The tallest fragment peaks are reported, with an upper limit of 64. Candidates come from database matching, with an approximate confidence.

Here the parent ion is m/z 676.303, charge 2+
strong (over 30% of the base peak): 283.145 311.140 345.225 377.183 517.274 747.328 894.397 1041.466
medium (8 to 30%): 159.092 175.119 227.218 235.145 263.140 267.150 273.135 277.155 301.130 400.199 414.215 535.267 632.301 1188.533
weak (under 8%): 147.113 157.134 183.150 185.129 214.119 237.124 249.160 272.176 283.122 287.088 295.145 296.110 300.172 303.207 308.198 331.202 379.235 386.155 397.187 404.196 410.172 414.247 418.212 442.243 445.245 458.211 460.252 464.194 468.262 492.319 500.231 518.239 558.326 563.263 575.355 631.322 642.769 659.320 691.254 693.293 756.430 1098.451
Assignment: YFFFDDGN[Deamidated]GLR
How sure: almost certain, 99%
Modifications: deamidation on N8
Calculated monoisotopic mass: 1350.5881 Da
Explained intensity: 59%
Backbone bonds with an ion: 9 of 10
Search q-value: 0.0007
Protein match: Signal peptidase complex subunit 3 (spcs3, Q6NWJ2)
Position in protein: 127-137
Species: Danio rerio
Measured neutral mass: 1350.591 Da
Marked peaks: y1 = 175.119 | int FF-CO = 267.150 | a2 = 283.145 | int FF = 295.145 | b2 = 311.140 | y3 = 345.225 | int FFD = 410.172 | y4-H2O = 442.243 | b3 = 458.211 | y4 = 460.252 | y5 = 517.274 | y6 = 632.301 | y7 = 747.328 | y8 = 894.397 | y9 = 1041.466 | y10 = 1188.533

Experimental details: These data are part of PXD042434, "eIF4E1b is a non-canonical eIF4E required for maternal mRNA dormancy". The material is from Danio rerio. Protein cleavage by trypsin. The fragments were produced by HCD.